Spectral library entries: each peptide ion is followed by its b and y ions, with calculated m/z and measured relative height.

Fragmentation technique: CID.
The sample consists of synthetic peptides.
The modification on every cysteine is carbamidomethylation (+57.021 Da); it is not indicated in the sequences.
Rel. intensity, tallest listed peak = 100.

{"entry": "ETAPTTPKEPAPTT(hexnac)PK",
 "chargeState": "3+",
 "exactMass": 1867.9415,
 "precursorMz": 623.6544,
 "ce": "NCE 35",
 "m_z": [231.098,302.135,373.700,457.745,478.240,522.266,526.767,548.293,562.285,601.283,610.812,634.840,661.335,685.364,735.888,746.393,784.414,813.399,817.430,819.933,826.430,870.457,914.483,955.473,1043.526,1123.563],
 "intensity": [2.00,4.00,23.00,45.00,2.00,3.00,1.00,5.00,12.00,3.00,1.00,24.00,3.00,14.00,8.00,72.02,100.00,1.00,3.00,21.00,7.00,1.00,14.00,3.00,2.00,2.00],
 "assignment": ["b2","b3","y5²⁺","y7²⁺","b9²⁺","y8²⁺","b10²⁺","y3","b11²⁺","b6","b12²⁺","y10²⁺","b13²⁺","y11²⁺","y12²⁺","y5","y13²⁺","b14²⁺","y6","y14²⁺","b8","y15²⁺","y7","b9","y8","b11"]}

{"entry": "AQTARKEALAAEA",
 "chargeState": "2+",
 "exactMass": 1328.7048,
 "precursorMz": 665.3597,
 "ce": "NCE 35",
 "m_z": [200.103,219.098,290.135,301.151,328.696,361.172,372.188,393.217,428.735,474.256,485.277,515.288,520.796,528.289,545.293,556.315,565.812,620.836,629.841,656.384,785.426,802.430,856.464,958.532,969.548,1029.569,1040.585,1111.622,1130.616],
 "intensity": [5.00,4.00,2.00,5.00,2.00,5.00,2.00,3.00,5.00,4.00,15.00,1.00,35.01,18.01,8.00,27.00,10.00,100.00,15.00,71.00,24.00,3.00,28.00,1.00,49.00,3.00,18.01,9.00,7.00],
 "assignment": ["b2","y2","y3","b3","b6²⁺","y4","b4","b7²⁺","b8²⁺","y5","b9²⁺","y10²⁺","b10²⁺","b5","y6","b11²⁺","y11²⁺","b12²⁺","y12²⁺","b6","b7","y8","b8","y9","b9","y10","b10","b11","y11"]}

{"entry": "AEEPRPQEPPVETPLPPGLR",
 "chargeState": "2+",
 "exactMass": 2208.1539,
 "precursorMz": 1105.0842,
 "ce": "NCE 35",
 "m_z": [539.330,583.283,749.467,808.395,850.515,932.976,937.437,940.523,1005.044,1272.731,1359.654,1626.885,1670.838],
 "intensity": [3.00,2.00,3.00,1.00,14.00,2.00,17.00,100.00,17.00,28.00,10.00,6.00,4.00],
 "assignment": ["y5","b5","y7","b7","y8","b17²⁺","b8","y17²⁺","y18²⁺","y12","b12","y15","b15"]}

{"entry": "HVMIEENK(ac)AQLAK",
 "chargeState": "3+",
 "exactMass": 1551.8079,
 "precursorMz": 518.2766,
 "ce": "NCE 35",
 "m_z": [147.113,218.150,237.135,241.133,265.668,305.655,331.234,350.721,368.175,370.176,407.743,427.197,459.293,472.264,481.259,512.250,530.330,536.785,547.769,610.302,611.798,658.848,668.340,700.435,703.858,708.382,739.344,814.478,853.387,943.521,1023.493],
 "intensity": [2.00,10.00,3.00,1.00,1.00,2.00,16.00,6.00,3.00,4.00,14.00,3.00,20.00,9.00,11.00,100.00,56.98,1.00,13.00,14.00,15.00,1.00,27.00,11.00,49.00,2.00,10.00,6.00,4.00,1.00,1.00],
 "assignment": ["y1","y2","b2","b4²⁺","y5²⁺","b5²⁺","y3","y6²⁺","b3","b6²⁺","y7²⁺","b7²⁺","y4","y8²⁺","b4","b8²⁺","y5","y9²⁺","b9²⁺","b5","b10²⁺","y11²⁺","b11²⁺","y6","b12²⁺","y12²⁺","b6","y7","b7","y8","b8"]}

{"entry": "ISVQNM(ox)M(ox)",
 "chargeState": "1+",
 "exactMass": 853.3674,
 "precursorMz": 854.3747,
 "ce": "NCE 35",
 "m_z": [313.089,427.132,428.250,542.293,555.190,654.259,689.329,741.291],
 "intensity": [21.00,79.98,5.00,18.99,50.98,100.00,50.98,11.00],
 "assignment": ["y2","y3","b4","b5","y4","y5","b6","y6"]}

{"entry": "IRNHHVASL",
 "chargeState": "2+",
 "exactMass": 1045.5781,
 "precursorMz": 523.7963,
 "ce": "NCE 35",
 "m_z": [219.134,270.192,290.171,329.680,379.214,384.235,389.239,414.733,458.249,467.254,658.353,663.357,757.422,828.459],
 "intensity": [8.00,2.00,6.00,40.99,87.01,2.00,2.00,100.00,45.00,22.00,30.00,2.00,17.00,3.00],
 "assignment": ["y2","b2","y3","b5²⁺","b6²⁺","b3","y4","b7²⁺","b8²⁺","y8²⁺","b5","y6","b6","b7"]}

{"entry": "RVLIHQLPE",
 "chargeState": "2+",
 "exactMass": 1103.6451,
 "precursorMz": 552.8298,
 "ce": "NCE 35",
 "m_z": [245.113,310.206,358.197,369.261,374.235,430.777,479.303,482.345,486.256,619.404,623.315,747.462,860.547,957.599],
 "intensity": [47.00,2.00,7.00,2.00,21.00,31.01,10.00,10.00,3.00,13.00,6.00,15.00,100.00,11.00],
 "assignment": ["y2","b5²⁺","y3","b3","b6²⁺","b7²⁺","b8²⁺","b4","y4","b5","y5","b6","b7","b8"]}

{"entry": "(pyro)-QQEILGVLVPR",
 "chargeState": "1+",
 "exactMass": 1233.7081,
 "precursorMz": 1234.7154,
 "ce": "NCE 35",
 "m_z": [369.140,371.240,482.225,484.324,583.393,595.309,640.414,652.330,751.398,753.498,864.483,866.582,963.551,995.625,1123.683],
 "intensity": [31.01,4.00,64.99,12.00,3.00,48.00,10.00,100.00,37.01,15.00,5.00,39.99,1.00,22.00,1.00],
 "assignment": ["b3","y3","b4","y4","y5","b5","y6","b6","b7","y7","b8","y8","b9","y9","y10"]}

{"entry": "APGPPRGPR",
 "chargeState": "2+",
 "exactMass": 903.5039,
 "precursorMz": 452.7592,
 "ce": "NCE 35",
 "m_z": [169.097,175.119,226.119,272.172,291.677,323.171,329.193,340.204,365.703,368.714,417.241,420.224,576.325,582.347,633.347,679.400,730.399,736.421],
 "intensity": [5.00,7.00,2.00,4.00,1.00,2.00,13.00,89.99,2.00,100.00,48.00,3.00,5.00,4.00,2.00,15.00,6.00,7.00],
 "assignment": ["b2","y1","b3","y2","y5²⁺","b4","y3","y6²⁺","b8²⁺","y7²⁺","y8²⁺","b5","b6","y5","b7","y6","b8","y7"]}

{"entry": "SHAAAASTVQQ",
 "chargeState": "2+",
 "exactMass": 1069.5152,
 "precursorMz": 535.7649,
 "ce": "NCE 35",
 "m_z": [275.135,296.135,367.172,374.203,398.701,438.210,462.730,475.251,509.247,562.283,596.279,633.320,697.326,704.357,796.395,846.432,924.453],
 "intensity": [37.01,2.00,4.00,8.00,8.00,11.00,14.00,14.00,47.00,32.01,16.00,9.00,12.00,5.00,77.98,2.00,100.00],
 "assignment": ["y2","b3","b4","y3","b9²⁺","b5","b10²⁺","y4","b6","y5","b7","y6","b8","y7","b9","y9","b10"]}

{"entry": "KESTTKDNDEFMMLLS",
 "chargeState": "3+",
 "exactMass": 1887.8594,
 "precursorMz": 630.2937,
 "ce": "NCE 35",
 "m_z": [219.134,452.722,463.258,510.236,547.272,574.757,594.299,648.291,713.811,722.328,741.367,772.852,779.332,790.394,816.368,835.874,880.890,892.416],
 "intensity": [2.27,1.14,1.14,2.27,2.27,5.68,3.41,2.27,5.68,1.14,1.14,1.14,19.33,2.27,5.68,100.00,3.41,31.83],
 "assignment": ["y2","b8²⁺","y4","b9²⁺","b5","b10²⁺","y5","b11²⁺","b12²⁺","y12²⁺","y6","y13²⁺","b13²⁺","b7","y14²⁺","b14²⁺","y15²⁺","b15²⁺"]}